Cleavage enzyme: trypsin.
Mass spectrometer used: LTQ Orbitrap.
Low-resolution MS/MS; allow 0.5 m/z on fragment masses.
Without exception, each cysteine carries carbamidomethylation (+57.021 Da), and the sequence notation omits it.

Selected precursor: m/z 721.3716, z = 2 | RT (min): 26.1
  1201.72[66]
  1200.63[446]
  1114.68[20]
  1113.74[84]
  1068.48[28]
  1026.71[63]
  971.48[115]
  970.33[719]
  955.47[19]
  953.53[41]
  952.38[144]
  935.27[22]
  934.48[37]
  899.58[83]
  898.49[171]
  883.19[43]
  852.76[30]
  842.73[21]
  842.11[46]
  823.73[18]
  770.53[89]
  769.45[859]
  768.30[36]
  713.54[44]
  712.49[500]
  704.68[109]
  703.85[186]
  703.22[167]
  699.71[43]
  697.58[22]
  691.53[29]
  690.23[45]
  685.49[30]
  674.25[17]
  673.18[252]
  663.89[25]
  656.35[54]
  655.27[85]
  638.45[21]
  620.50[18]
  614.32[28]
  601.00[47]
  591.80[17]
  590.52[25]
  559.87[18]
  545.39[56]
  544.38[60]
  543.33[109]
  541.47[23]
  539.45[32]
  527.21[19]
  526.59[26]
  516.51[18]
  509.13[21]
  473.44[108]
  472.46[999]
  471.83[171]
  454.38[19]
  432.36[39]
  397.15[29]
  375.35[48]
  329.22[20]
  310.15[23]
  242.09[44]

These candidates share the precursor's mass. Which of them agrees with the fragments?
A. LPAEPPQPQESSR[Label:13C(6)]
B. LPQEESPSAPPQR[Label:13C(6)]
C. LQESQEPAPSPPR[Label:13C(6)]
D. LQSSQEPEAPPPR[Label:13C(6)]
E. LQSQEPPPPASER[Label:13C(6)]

Answer: D, LQSSQEPEAPPPR[Label:13C(6)]. Series b and y, matched ions: 2 for A, 0 for B, 5 for C, 14 for D and 7 for E.

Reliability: 0.99
Explained peaks:
242.09  b2
329.22  b3
375.35  y3
454.38  y4-18
472.46  y4
473.44  y4 M+1
543.33  y5
601.00  y11^2+
655.27  b6-18 or y6-17
673.18  b6
674.25  b6 M+1
712.49  precursor-18^2+
769.45  y7
898.49  y8
952.38  b9-18
970.33  b9
971.48  b9 M+1
1026.71  y9
1113.74  y10
1114.68  y10 M+1
1200.63  y11
1201.72  y11 M+1